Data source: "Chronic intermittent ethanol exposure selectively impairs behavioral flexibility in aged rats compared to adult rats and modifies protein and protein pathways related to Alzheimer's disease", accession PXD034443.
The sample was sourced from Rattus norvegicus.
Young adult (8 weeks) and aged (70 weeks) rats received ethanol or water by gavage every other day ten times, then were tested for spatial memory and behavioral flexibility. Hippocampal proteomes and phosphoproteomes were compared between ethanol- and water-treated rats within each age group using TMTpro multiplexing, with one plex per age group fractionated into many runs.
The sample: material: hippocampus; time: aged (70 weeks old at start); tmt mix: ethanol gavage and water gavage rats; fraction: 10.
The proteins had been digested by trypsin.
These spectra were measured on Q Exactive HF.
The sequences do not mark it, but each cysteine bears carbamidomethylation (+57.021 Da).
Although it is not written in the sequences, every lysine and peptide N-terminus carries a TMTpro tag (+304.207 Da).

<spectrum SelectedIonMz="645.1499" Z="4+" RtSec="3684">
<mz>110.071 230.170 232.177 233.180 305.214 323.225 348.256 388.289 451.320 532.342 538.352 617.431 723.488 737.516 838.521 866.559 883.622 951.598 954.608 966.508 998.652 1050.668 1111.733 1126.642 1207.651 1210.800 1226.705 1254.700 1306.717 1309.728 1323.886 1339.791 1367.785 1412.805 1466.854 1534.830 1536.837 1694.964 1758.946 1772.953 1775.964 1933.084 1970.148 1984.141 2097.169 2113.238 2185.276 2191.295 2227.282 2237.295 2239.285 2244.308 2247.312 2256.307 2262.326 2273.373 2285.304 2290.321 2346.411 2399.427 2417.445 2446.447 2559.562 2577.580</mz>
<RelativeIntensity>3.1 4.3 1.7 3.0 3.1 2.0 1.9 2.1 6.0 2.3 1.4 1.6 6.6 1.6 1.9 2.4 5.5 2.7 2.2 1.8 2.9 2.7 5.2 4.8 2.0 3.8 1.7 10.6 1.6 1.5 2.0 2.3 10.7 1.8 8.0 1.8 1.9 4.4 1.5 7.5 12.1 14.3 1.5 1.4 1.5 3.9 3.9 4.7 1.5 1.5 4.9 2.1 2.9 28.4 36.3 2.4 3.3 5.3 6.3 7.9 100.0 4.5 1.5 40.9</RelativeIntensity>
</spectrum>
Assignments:
m/z 305.214: intact tag
m/z 451.320: y1
m/z 737.516: b1
m/z 866.559: b2
m/z 883.622: y2
m/z 998.652: y3
m/z 1111.733: y4
m/z 1126.642: b4
m/z 1210.800: y5
m/z 1226.705: a5
m/z 1254.700: b5
m/z 1323.886: y6
m/z 1339.791: a6
m/z 1367.785: b6
m/z 1466.854: b7
m/z 1694.964: b9
m/z 2577.580: precursor
Matches:
- KEMEQLVLDKK, probability 99%
Precursor mass error: -0.5 ppm
Explained intensity: 27%
Cleavages seen: 9 of 10
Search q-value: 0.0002
Protein's organism: Rattus norvegicus
Neutral mass: 2576.570 Da
Residues the ladder does not order: M3-E4